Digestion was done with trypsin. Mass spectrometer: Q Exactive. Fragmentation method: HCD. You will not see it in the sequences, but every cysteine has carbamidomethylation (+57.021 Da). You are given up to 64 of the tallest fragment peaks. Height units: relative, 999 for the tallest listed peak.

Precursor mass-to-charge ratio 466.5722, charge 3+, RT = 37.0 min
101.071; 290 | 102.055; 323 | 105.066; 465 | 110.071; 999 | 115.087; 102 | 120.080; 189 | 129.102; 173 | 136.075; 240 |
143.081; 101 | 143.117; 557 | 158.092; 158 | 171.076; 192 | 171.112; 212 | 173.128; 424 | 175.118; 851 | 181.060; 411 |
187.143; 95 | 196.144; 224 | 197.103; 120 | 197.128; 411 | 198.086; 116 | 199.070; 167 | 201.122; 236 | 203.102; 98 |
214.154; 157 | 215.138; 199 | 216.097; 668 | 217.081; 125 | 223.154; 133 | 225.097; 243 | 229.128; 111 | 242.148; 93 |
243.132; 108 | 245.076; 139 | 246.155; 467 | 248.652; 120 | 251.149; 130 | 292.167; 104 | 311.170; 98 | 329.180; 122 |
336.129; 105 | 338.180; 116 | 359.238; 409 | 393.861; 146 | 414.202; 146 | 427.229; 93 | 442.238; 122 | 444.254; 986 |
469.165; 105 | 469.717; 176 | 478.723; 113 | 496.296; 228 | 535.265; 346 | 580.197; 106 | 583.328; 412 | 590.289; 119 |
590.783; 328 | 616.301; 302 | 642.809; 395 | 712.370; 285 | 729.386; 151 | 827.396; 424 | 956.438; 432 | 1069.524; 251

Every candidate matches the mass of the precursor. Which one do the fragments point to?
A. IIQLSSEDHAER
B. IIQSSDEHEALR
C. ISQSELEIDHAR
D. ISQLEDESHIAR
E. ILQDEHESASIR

Candidate D.

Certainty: firm
Peak annotations:
- 175.118: y1
- 246.155: y2
- 359.238: y3
- 496.296: y4
- 248.652: y4^2
- 583.328: y5
- 292.167: y5^2
- 712.370: y6
- 827.396: y7
- 414.202: y7^2
- 956.438: y8
- 478.723: y8^2
- 1069.524: y9
- 535.265: y9^2
- 642.809: y11^2
- 201.122: b2
- 329.180: b3
- 158.092: y1-NH3
- 229.128: y2-NH3
- 469.717: y8-H2O^2
- 590.289: y10-H2O^2
- 590.783: y10-NH3^2
- 311.170: b3-H2O
- 173.128: a2
- 197.103: int SH-CO
- 198.086: int SQ-H2O
- 199.070: int ES-H2O
- 214.154: int QL-CO
- 215.138: int LE-CO
- 216.097: int SQ
- 217.081: int ES
- 223.154: int HI-CO
- 225.097: int SH
- 242.148: int QL
- 243.132: int LE
- 245.076: int ED
- 251.149: int HI
- 338.180: int SHI
- 469.165: int DESH
- 101.071: immonium Q
- 102.055: immonium E
- 110.071: immonium H